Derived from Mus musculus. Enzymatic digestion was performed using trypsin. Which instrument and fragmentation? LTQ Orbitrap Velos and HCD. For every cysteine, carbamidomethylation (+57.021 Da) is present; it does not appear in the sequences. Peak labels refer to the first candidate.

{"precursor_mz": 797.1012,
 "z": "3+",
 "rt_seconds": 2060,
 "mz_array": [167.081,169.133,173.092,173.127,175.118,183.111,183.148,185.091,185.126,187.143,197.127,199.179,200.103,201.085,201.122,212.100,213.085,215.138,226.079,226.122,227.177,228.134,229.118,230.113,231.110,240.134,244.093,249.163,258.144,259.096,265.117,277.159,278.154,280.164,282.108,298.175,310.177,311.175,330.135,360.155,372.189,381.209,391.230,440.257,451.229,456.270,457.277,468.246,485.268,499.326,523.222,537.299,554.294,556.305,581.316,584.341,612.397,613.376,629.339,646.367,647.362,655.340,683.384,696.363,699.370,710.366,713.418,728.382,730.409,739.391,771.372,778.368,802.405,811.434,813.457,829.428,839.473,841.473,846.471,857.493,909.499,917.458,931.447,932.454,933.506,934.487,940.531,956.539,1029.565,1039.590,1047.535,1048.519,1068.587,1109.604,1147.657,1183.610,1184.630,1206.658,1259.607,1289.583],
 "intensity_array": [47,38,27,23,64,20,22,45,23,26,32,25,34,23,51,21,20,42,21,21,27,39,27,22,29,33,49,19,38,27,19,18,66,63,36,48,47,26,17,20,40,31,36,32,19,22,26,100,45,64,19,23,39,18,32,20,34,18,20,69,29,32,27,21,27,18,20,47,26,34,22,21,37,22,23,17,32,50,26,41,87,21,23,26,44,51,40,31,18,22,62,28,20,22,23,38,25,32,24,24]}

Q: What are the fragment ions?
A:
310.177	y2+ +YK
381.209	y3+ +A
468.246	y4+ +S
581.316	y5+ +I
739.391	y7+ +GT
909.499	y9+ +LG
1109.604	y11+ +SL
1206.658	y12+ +P
258.144	b3+ +SGI
372.189	b4+ +N
485.268	b5+ +L
613.376	b6+ +K
728.382	b7+ +D
841.473	b8+ +L
940.531	b9+ +V
1068.587	b10+ +Q
1183.610	b11+ +D
240.134	b3-H2O+
298.175	b6-H2O++
710.366	b7-H2O+
228.134	int(LGG)

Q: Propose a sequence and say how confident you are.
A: SGINLKDLVQDPSLLGGTISAYK 0.99

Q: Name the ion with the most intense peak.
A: m/z 468.246 is identified as y4+, representing the last 4 residues (SAYK), charge 1+.

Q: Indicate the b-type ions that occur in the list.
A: b3, b4, b5, b6, b7, b8, b9, b10 and b11.